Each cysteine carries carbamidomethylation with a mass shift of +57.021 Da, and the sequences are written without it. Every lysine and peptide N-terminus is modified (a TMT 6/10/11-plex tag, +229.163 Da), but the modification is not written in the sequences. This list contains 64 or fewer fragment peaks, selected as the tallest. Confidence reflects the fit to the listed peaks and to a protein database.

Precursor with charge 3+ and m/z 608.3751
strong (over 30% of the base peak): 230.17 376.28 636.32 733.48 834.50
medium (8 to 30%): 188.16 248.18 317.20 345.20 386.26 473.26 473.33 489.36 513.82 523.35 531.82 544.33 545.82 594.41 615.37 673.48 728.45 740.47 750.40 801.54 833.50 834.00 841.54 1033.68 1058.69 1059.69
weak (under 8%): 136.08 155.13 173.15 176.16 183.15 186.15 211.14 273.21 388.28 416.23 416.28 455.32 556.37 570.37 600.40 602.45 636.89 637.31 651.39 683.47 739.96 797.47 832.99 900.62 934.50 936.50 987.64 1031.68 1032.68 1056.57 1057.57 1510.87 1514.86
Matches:
#1 DAGYPKPIFK: 99%
Intensity explained: 44%
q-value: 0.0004
Species: Homo sapiens
Residues whose order the peaks leave open: P5-K6, P7-I8
Fragment matches: y1 (376.28); y2 (523.35); y4 (733.48); y6++ (594.41); y9++ (739.96); b1 (345.20); b2 (416.23); b3 (473.26); b4 (636.32); b6++ (545.82); a1 (317.20); imm Y (136.08); cleaved tag (230.17); y9++ isotope (740.47)

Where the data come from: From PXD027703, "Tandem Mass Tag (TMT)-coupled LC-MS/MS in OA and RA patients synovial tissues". Sample organism: Homo sapiens. Cleaved with trypsin. Instrument used: Q Exactive. Fragmentation used: HCD.